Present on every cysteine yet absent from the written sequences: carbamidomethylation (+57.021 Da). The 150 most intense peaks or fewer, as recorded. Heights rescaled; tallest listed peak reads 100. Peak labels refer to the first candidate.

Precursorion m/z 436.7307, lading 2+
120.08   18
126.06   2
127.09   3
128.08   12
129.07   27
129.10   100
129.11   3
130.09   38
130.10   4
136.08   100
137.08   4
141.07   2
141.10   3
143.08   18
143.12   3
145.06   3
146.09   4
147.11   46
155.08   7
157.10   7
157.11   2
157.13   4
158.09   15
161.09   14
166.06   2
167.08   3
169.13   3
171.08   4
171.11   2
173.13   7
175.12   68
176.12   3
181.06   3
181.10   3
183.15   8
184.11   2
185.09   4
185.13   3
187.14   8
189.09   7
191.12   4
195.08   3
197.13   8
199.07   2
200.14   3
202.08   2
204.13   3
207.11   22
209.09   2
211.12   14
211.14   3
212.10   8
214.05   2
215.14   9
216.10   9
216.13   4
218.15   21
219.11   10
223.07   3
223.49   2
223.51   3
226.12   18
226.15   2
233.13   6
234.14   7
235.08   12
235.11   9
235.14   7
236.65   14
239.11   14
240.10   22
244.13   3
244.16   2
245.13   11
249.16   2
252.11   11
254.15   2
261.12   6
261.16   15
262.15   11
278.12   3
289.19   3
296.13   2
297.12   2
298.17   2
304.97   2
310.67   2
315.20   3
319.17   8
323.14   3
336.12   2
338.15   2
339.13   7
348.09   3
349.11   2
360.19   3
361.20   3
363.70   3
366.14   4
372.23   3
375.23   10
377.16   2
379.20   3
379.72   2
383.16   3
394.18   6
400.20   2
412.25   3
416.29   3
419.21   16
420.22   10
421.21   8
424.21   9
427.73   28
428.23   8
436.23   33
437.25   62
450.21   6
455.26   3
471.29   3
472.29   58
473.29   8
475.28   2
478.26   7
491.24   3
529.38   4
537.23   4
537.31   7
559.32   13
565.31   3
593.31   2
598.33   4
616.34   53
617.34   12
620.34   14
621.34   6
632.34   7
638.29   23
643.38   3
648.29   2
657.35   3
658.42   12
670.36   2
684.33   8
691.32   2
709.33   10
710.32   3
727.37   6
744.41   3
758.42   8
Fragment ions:
175.12,y1
262.15,y2
375.23,y3
472.29,y4
236.65,y4++
559.32,y5
616.34,y6
744.41,y7
157.11,y1-H2O
158.09,y1-NH3
245.13,y2-NH3
455.26,y4-NH3
598.33,y6-H2O
727.37,y7-NH3
363.70,y7-H2O++
239.11,b2-H2O
240.10,b2-NH3
296.13,b3-H2O
297.12,b3-NH3
383.16,b4-H2O
593.31,b6-H2O
427.73,precursor-H2O++
298.17,SPL internal
129.11,imm(R)
176.12,y1 isotope
428.23,precursor-H2O++ isotope
473.29,y4 isotope
Best candidate: QQGSPLSR (secure)
Mods: none
Monoisotopic mass: 871.4512 Da
Precursor mass error: -5.0 ppm
Intensity explained: 26%

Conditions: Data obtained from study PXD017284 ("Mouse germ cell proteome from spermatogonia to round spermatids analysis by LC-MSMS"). Biological source: Mus musculus. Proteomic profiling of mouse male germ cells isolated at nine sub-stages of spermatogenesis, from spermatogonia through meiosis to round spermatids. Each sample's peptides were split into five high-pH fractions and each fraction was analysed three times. The sample: material: male germ cells; fraction: fraction 2. Digestion of the proteins employed trypsin. Spectra were recorded on Q Exactive HF using HCD fragmentation.